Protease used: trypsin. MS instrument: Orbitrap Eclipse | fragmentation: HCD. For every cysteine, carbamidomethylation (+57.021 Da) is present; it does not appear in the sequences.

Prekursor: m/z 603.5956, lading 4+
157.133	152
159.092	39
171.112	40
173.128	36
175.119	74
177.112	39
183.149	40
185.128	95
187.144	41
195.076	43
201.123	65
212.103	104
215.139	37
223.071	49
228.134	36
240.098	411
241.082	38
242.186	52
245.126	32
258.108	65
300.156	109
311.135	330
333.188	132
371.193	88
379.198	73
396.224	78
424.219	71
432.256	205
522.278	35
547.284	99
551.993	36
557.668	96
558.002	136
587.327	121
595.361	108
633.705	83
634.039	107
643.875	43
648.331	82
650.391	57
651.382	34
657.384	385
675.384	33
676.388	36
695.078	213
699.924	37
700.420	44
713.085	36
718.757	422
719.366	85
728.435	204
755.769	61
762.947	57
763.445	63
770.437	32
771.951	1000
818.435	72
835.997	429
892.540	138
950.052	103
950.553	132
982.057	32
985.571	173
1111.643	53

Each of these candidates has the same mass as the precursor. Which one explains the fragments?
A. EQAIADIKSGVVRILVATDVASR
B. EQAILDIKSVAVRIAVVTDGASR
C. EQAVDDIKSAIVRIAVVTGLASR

A, namely EQAIADIKSGVVRILVATDVASR. Match counts for b and y ions: 22 for A, 7 for B and 5 for C.

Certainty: confident, 99%
Interpreted peaks:
y15^2	771.951
y16^2	835.997
y21^3	718.757
b2-H2O	240.098
y19^3	657.384
b3-H2O	311.135
y20^3	695.078
y4	432.256
y14^2	728.435
y19^2	985.571
internal-AI-CO	157.133
y17^2	892.540
y16^3 isotope	558.002
y3	333.188
y18^2 isotope	950.553
internal-IAD	300.156
y17^3	595.361
y18^3 isotope	634.039
y18^2	950.052
y5	547.284
y16^3	557.668
internal-AI	185.128
internal-AIAD	371.193
y7	719.366
y18^3	633.705
y6	648.331
y1	175.119
y8	818.435
b4-H2O	424.219
b2	258.108
y15-H2O^2 isotope	763.445
y12^2	650.391
y15-H2O^2	762.947
internal-IK	242.186
y13^2 isotope	700.420
internal-VA	171.112
b2-NH3	241.082
y13^2	699.924
b13-H2O^2	675.384
y2-NH3	245.126